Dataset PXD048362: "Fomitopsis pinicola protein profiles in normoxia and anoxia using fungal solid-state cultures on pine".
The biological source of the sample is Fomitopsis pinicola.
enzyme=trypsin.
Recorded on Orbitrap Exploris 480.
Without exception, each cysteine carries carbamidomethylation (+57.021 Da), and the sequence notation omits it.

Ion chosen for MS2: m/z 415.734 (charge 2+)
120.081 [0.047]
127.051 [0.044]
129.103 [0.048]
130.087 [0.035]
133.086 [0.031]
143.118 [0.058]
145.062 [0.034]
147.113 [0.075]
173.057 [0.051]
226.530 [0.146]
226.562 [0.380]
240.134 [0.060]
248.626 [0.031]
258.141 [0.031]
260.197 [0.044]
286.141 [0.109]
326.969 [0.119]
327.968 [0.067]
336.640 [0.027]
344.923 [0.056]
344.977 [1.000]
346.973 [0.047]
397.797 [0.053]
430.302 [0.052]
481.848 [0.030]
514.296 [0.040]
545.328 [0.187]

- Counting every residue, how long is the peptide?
  It contains 8 residues.

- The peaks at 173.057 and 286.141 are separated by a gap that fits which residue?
  The observed gap, 113.084, agrees with the residue mass of leucine or isoleucine (L/I), 113.084.

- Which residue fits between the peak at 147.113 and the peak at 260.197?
  Gap 113.084: leucine or isoleucine (L/I), residue mass 113.084.

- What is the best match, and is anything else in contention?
  1. DGIDGLLK (99%)

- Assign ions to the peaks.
  147.113 → y1
260.197 → y2
430.302 → y4
545.328 → y5
173.057 → b2
286.141 → b3
129.103 → y1-H2O
130.087 → y1-NH3
145.062 → a2
258.141 → a3

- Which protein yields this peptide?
  Amidase signature enzyme (DAEQUDRAFT_46550, A0A165LC69, Daedalea quercina), residues 481 to 488; number of other genes with the same peptide: 1.

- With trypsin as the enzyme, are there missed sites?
  No.